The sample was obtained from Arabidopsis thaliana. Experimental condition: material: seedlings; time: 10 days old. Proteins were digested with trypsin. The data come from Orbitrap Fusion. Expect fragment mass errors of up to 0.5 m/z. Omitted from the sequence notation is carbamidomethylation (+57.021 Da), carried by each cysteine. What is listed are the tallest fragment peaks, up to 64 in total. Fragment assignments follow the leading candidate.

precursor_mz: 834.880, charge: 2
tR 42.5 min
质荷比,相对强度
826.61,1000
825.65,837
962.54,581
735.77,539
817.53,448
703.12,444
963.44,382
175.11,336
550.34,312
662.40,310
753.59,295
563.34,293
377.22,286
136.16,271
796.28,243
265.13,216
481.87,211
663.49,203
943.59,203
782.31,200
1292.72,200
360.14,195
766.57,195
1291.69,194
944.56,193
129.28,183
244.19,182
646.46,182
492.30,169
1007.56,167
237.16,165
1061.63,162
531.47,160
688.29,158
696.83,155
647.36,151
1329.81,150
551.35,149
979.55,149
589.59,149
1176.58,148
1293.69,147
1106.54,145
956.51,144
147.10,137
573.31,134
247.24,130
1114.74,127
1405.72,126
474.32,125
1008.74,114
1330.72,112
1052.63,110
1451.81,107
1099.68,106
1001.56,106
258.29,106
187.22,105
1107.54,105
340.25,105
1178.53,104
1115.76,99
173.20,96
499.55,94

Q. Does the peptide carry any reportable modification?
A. None.

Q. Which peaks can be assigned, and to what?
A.
175.11 → y(1)
377.22 → y(3)
492.30 → y(4)
563.34 → y(5)
662.40 → y(6)
825.65 → y(7)
962.54 → y(8)
481.87 → y(8)^2
1061.63 → y(9)
531.47 → y(9)^2
1176.58 → y(10)
1291.69 → y(11)
646.46 → y(11)^2
703.12 → y(12)^2
753.59 → y(13)^2
265.13 → b(2)
1007.56 → b(8)
1106.54 → b(9)
1292.72 → b(11)
474.32 → y(4)-H2O
247.24 → b(2)-H2O
237.16 → a(2)
360.14 → b(3)-H2O or y(3)-NH3
963.44 → y(8) 13C
1008.74 → b(8) 13C
1107.54 → b(9) 13C
1293.69 → b(11) 13C

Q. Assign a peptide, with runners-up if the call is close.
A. {"YTIDDVHYVADSDR": "firm"}

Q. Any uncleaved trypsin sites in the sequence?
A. The peptide contains none.